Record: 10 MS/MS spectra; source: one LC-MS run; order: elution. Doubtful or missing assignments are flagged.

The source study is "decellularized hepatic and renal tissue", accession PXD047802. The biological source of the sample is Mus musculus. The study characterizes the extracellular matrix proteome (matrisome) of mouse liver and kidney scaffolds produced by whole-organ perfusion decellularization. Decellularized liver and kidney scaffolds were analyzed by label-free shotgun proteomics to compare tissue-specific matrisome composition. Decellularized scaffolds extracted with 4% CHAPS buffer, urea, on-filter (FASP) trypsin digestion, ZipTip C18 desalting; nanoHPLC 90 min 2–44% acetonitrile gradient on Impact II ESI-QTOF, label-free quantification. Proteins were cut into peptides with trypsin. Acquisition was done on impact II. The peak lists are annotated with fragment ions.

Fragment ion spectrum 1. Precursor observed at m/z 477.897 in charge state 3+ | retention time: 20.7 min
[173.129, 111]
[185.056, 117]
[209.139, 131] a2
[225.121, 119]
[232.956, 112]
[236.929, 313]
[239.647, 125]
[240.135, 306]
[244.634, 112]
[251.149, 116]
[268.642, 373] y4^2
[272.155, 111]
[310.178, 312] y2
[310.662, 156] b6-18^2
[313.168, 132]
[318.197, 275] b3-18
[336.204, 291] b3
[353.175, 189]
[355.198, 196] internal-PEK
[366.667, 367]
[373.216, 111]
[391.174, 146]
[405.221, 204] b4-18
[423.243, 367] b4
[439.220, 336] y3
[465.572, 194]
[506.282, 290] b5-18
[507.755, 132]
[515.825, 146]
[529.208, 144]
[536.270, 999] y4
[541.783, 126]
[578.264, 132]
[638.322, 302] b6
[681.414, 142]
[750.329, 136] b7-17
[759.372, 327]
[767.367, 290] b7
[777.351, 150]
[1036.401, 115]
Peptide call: HVVSTNEEPEKY 0.99
Modifications: none
Termini: one end was not made by the enzyme

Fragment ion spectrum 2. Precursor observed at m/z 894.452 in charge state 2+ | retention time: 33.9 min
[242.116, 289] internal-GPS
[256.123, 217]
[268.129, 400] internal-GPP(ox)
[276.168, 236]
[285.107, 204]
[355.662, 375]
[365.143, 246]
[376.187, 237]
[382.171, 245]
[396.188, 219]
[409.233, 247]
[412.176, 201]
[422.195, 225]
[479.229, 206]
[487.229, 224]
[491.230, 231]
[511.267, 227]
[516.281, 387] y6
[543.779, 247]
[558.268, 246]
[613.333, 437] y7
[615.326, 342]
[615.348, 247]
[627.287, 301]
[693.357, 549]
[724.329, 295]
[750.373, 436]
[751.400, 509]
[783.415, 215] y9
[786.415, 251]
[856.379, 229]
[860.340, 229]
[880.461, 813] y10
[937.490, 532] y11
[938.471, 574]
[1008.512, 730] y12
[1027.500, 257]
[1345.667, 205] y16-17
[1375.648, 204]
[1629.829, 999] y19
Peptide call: TGPP(ox)GPSGIAGPP(ox)GPP(ox)GAAGK 0.35

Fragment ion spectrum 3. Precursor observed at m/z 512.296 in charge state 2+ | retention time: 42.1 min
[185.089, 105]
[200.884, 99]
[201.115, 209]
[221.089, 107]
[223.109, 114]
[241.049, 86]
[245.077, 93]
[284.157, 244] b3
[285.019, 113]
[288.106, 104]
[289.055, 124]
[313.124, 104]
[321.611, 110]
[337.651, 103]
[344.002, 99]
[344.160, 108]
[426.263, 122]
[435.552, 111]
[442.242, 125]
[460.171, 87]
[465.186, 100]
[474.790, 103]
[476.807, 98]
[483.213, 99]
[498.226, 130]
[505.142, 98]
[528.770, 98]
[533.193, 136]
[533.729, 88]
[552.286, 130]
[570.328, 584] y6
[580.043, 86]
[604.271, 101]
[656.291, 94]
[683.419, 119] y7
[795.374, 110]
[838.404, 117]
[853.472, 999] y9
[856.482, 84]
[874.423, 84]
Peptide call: GLP(ox)GLP(ox)GPVGK 0.35

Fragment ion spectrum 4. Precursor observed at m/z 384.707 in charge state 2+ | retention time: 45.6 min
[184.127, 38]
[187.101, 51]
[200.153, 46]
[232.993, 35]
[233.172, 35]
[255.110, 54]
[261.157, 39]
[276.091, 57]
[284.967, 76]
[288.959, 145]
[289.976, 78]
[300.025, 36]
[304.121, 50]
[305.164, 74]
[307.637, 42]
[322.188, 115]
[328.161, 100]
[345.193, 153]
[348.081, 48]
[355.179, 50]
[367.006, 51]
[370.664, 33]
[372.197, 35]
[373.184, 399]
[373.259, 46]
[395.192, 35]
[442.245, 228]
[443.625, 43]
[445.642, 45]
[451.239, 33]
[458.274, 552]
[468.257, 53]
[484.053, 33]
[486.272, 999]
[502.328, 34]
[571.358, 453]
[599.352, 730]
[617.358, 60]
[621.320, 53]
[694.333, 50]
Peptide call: unassigned

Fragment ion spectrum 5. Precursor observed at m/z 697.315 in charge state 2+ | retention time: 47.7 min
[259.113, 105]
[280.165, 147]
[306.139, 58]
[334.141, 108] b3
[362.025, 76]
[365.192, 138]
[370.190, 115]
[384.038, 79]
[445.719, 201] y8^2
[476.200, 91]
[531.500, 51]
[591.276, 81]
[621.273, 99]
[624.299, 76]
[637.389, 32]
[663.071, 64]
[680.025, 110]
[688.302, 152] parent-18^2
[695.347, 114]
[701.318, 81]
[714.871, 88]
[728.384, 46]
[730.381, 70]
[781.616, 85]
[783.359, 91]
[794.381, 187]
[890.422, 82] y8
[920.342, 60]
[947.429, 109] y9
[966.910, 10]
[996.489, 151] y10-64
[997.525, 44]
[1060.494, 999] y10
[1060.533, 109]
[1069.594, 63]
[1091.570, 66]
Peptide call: EGFP(ox)GPP(ox)GFM(ox)GPR 0.20; EGFP(ox)GP(ox)P(ox)GFMGPR 0.10; EGFP(ox)GPP(ox)GFMGP(ox)R 0.10
Localization is not certain.

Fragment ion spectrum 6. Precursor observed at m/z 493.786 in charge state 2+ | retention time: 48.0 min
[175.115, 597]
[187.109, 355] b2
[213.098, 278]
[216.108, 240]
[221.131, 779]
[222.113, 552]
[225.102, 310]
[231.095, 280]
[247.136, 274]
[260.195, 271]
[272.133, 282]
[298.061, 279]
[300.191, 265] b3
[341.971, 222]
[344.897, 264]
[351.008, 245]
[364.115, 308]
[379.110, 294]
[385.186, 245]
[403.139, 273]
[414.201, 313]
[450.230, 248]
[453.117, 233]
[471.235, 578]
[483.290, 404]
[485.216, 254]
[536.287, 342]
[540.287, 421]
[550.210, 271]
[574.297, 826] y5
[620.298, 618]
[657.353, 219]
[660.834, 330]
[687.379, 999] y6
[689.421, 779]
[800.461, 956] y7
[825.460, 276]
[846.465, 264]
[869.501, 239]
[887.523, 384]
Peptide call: VSILDNGLR 0.55

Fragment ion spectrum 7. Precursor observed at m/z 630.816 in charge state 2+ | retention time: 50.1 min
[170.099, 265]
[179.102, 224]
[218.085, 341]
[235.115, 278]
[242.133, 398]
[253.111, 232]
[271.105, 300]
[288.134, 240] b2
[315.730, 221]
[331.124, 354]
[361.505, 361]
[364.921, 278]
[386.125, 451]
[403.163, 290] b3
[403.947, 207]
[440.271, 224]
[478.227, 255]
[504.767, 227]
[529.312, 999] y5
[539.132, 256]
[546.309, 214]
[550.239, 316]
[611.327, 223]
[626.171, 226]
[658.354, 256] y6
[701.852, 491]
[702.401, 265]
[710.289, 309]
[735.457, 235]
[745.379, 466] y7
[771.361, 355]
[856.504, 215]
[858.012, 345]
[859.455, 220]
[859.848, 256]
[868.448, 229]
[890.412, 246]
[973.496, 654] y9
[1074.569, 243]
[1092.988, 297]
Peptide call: WTDISEPSIGR 0.99
Modifications: none
Termini: one end was not made by the enzyme

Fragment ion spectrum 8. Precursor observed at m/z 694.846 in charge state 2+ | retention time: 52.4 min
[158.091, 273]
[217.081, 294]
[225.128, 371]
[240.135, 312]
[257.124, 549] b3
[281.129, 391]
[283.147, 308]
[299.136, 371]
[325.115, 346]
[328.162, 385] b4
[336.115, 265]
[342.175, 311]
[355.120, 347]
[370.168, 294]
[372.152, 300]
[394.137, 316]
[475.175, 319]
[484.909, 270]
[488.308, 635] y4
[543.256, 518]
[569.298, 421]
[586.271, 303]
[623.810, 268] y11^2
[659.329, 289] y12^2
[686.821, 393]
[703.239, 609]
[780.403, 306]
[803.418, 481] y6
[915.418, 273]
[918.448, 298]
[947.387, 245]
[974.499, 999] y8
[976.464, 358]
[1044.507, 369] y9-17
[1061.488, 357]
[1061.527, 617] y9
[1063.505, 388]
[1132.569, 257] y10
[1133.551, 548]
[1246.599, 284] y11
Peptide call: AANASGNWEELVK 0.99
Modifications: none
Termini: one end was not made by the enzyme

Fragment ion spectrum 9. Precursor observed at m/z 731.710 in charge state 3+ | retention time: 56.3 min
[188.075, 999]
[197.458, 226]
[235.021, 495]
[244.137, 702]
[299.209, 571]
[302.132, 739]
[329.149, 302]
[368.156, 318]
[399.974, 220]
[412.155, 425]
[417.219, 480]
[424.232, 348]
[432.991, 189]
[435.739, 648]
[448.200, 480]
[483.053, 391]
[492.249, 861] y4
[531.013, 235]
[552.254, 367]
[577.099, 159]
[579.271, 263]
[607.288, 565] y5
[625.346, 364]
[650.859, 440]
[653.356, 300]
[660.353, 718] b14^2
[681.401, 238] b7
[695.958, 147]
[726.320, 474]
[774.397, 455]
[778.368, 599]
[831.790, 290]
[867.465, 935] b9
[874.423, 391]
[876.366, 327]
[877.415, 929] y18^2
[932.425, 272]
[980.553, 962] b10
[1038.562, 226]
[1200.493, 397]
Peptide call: RGLP(ox)GALGEIGPQGPP(ox)GDP(ox)GFR 0.35

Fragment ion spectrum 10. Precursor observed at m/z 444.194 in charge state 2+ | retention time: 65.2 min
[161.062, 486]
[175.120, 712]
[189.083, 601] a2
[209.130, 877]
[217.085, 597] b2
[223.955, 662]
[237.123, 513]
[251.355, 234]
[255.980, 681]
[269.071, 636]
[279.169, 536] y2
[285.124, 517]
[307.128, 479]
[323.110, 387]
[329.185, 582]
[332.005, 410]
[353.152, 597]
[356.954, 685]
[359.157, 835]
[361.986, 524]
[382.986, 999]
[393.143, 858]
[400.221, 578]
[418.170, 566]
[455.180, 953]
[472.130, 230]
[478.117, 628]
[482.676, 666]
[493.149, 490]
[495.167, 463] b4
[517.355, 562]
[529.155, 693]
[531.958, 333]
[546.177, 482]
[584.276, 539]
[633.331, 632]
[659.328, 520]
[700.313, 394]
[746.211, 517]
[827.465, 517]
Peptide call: TDYDNFL 0.25